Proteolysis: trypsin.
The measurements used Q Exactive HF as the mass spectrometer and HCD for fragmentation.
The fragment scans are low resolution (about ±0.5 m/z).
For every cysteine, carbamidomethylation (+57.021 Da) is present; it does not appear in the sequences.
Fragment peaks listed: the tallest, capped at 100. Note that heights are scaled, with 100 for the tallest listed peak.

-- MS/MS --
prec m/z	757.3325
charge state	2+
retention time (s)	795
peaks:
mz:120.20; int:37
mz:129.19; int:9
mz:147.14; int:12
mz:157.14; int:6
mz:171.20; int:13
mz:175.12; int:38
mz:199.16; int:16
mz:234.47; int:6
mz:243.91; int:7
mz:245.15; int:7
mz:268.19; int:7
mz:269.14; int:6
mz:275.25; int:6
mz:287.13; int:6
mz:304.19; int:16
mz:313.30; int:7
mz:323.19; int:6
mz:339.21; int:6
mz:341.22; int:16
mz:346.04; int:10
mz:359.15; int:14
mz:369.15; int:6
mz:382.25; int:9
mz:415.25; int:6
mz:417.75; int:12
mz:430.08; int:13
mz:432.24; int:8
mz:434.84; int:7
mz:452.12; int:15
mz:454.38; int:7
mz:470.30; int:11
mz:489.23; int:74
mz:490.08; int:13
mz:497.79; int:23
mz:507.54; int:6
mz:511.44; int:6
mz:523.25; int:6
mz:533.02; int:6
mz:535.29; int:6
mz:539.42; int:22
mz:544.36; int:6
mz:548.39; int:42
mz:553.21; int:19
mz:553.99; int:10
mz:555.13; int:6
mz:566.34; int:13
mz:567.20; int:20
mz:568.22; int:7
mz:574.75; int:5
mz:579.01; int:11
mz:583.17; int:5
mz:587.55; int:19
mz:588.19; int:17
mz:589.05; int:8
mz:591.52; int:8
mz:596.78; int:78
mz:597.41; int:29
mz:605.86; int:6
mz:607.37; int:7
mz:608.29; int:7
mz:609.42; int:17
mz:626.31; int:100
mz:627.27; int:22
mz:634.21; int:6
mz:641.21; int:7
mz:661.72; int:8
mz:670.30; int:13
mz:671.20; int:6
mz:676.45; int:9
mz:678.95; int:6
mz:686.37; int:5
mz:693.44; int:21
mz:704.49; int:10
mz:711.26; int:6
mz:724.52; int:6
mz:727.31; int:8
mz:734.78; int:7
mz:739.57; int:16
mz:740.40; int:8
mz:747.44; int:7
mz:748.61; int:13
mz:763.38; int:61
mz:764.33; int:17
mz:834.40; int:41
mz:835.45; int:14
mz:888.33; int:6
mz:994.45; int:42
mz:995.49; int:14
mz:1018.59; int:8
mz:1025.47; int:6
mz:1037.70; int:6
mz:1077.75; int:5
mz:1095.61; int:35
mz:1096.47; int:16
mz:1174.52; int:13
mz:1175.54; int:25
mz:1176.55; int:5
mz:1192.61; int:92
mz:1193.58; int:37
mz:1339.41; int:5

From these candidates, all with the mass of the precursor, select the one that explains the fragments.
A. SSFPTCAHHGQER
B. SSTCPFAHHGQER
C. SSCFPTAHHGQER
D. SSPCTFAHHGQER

Option A, SSFPTCAHHGQER. In terms of matched b and y ions, the counts are 20 for A, 16 for B, 15 for C and 15 for D.

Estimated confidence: near certain, 99%
Assigned peaks:
120.20 → immonium F
147.14 → a2
175.12 → y1 or b2
287.13 → y2-17
304.19 → y2 or b3-18
382.25 → y6^2
415.25 → y3-17
417.75 → y7^2
432.24 → y3
489.23 → y4
490.08 → y4 iso1
497.79 → y8^2
539.42 → y9-18^2
548.39 → y9^2
596.78 → y10^2
608.29 → y5-18
626.31 → y5
627.27 → y5 iso1
670.30 → y11^2 or b12^2
748.61 → p-18^2
763.38 → y6
764.33 → y6 iso1
834.40 → y7
835.45 → y7 iso1
888.33 → b8
994.45 → y8
995.49 → y8 iso1
1025.47 → b9
1095.61 → y9
1096.47 → y9 iso1
1174.52 → y10-18
1175.54 → y10-17
1176.55 → y10-17 iso1
1192.61 → y10
1193.58 → y10 iso1